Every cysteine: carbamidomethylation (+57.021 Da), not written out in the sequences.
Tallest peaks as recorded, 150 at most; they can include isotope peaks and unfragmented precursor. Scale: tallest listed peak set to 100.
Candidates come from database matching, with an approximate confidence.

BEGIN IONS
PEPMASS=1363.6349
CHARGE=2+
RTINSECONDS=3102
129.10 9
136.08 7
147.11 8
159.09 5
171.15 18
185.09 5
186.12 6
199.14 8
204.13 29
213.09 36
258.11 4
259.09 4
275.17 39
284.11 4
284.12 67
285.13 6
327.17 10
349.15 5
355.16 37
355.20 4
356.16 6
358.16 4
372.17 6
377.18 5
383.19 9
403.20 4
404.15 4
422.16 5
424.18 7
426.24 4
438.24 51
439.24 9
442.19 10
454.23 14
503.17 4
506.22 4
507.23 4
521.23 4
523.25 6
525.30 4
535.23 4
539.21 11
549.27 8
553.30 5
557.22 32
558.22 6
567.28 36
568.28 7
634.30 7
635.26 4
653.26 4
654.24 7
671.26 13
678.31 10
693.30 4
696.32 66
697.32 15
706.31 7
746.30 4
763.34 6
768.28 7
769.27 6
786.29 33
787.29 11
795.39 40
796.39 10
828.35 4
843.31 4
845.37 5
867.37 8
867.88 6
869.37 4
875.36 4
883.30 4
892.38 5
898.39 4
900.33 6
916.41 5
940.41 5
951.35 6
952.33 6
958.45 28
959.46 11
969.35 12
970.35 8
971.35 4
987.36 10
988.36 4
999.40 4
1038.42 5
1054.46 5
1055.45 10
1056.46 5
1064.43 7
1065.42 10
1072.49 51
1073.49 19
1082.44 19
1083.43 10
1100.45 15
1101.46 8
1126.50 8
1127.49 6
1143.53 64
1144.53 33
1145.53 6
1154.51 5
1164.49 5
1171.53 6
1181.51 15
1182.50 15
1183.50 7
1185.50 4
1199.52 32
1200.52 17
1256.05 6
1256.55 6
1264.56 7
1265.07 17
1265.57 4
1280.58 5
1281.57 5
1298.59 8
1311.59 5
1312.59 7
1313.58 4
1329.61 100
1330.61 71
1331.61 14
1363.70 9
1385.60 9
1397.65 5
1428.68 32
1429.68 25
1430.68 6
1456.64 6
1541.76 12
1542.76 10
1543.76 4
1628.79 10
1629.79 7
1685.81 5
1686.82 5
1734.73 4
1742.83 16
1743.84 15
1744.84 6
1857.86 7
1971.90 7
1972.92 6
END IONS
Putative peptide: VVPDAASDNDGGSLVWANYVEEYAGK
How sure: 0.99
Alternatives: none
Formula: C120H176N30O43
Precursor mass error: +1.6 ppm
Backbone bonds with an ion: 20 of 25
Residues whose order the peaks leave open: P3-A6, S7-D8
Annotated peaks:
- 147.11: y1
- 204.13: y2
- 275.17: y3
- 438.24: y4
- 567.28: y5
- 696.32: y6
- 795.39: y7
- 958.45: y8
- 1072.49: y9
- 1143.53: y10
- 1329.61: y11
- 1428.68: y12
- 1541.76: y13
- 1628.79: y14
- 1685.81: y15
- 1742.83: y16
- 1857.86: y17
- 1971.90: y18
- 1264.56: y24²⁺
- 199.14: b2
- 553.30: b6
- 1185.50: b13
- 1298.59: b14
- 1397.65: b15
- 129.10: y1-H2O
- 186.12: y2-H2O
- 549.27: y5-H2O
- 678.31: y6-H2O
- 1126.50: y10-NH3
- 1312.59: y11-NH3
- 1256.05: y24-NH3²⁺
- 1280.58: b14-H2O
- 171.15: a2
- 525.30: a6
- 185.09: internal PD-CO
- 213.09: internal PD
- 258.11: internal DAA
- 259.09: internal EE
- 284.12: internal PDA
- 349.15: internal ANY
- 355.16: internal PDAA
- 358.16: internal VEE
- 372.17: internal WAN
- 377.18: internal NYV
- 383.19: internal VPDA
- 404.15: internal EEY-H2O
- 422.16: internal EEY
- 442.19: internal PDAAS
- 506.22: internal NYVE
- 521.23: internal YVEE
- 535.23: internal WANY
- 557.22: internal PDAASD
- 136.08: Y immonium
- 159.09: W immonium
- 285.13: internal PDA iso1
- 356.16: internal PDAA iso1
- 439.24: y4 iso1
- 558.22: internal PDAASD iso1
- 568.28: y5 iso1
- 697.32: y6 iso1
- 796.39: y7 iso1
- 959.46: y8 iso1
- 1073.49: y9 iso1
- 1127.49: y10-NH3 iso1
- 1144.53: y10 iso1
- 1145.53: y10 iso2
- 1256.55: y24-NH3²⁺ iso1
- 1265.07: y24²⁺ iso1
- 1265.57: y24²⁺ iso2
- 1313.58: y11-NH3 iso1
- 1330.61: y11 iso1
- 1331.61: y11 iso2
- 1429.68: y12 iso1
- 1430.68: y12 iso2
- 1542.76: y13 iso1
- 1543.76: y13 iso2
- 1629.79: y14 iso1
- 1686.82: y15 iso1
- 1743.84: y16 iso1
- 1744.84: y16 iso2
- 1972.92: y18 iso1

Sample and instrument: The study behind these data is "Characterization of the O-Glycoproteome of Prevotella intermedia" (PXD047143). Source species: Prevotella intermedia ATCC 25611 = DSM 20706. Experimental condition: strain: ATCC 25611. The proteins underwent trypsin digestion. Spectra from Orbitrap Fusion Lumos.